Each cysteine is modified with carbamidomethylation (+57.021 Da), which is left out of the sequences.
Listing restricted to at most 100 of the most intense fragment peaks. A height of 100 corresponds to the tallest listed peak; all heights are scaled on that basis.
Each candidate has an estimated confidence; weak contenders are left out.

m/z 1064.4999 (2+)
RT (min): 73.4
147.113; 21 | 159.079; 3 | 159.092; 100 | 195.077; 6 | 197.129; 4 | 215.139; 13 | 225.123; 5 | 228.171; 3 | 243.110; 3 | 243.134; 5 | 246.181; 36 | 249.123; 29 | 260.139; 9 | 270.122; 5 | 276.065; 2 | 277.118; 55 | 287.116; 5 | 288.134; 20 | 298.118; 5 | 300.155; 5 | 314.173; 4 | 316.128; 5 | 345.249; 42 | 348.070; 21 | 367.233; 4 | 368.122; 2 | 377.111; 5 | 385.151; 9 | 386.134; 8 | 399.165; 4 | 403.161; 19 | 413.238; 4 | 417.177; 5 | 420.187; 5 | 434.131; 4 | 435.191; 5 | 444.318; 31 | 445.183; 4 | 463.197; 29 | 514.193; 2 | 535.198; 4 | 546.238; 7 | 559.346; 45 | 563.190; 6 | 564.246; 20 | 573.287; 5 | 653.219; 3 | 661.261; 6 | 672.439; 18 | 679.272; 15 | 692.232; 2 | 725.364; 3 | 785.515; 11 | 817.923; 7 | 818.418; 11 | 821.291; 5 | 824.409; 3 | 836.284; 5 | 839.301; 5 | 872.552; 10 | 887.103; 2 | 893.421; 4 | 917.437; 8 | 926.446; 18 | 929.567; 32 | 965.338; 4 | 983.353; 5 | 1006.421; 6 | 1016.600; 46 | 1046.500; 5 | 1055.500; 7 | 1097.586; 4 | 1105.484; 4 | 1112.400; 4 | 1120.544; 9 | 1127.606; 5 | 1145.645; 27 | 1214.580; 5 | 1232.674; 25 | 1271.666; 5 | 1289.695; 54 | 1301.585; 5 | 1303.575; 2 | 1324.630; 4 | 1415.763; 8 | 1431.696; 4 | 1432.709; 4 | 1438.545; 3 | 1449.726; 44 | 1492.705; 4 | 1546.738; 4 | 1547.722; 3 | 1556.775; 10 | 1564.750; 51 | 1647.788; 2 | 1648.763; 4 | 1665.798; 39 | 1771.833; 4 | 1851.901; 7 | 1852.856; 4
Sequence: FEWTDCGSESGSLIDVVVK 99%
Mods: only the fixed ones; Formula: C93H142N22O33S; Monoisotopic mass: 2126.9830 Da; Mass error: +1.0 ppm; Order not fixed by the main ion series: F1-E2
Peaks accounted for:
y1+	147.113
imm W	159.092
y2-H2O+	228.171
y2+	246.181
a2+	249.123
internal-WT-CO	260.139
internal-WT-H2O	270.122
internal-DC	276.065
b2+	277.118
internal-WT	288.134
internal-EW-H2O	298.118
internal-DVV	314.173
internal-EW	316.128
y3+	345.249
internal-TDC	377.111
internal-WTD-H2O	385.151
internal-EWT-H2O	399.165
internal-WTD	403.161
internal-DVVV	413.238
internal-EWT	417.177
internal-TDCG	434.131
y4+	444.318
b3-H2O+	445.183
b3+	463.197
b4-H2O+	546.238
y5+	559.346
internal-WTDC	563.190
b4+	564.246
b5-H2O+	661.261
b5+	679.272
y14++	725.364
y7+	785.515
b6-H2O+	821.291
y16-H2O++	824.409
b6+	839.301
y8+	872.552
y17-H2O++	917.437
y17++	926.446
y9+	929.567
b8-H2O+	965.338
b8+	983.353
y10+	1016.600
p-H2O++	1055.500
b9+	1112.400
y11+	1145.645
y12+	1232.674
y13+	1289.695
y14-NH3+	1432.709
b13-H2O+	1438.545
y14+	1449.726
y15-H2O+	1546.738
y15-NH3+	1547.722
y15+	1564.750
y16-H2O+	1647.788
y16-NH3+	1648.763
y16+	1665.798
y17+	1851.901

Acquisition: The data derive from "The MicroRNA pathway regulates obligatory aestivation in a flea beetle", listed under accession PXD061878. Species: Psylliodes chrysocephalus. The proteins underwent trypsin digestion. MS/MS on Q Exactive, fragmentation by HCD.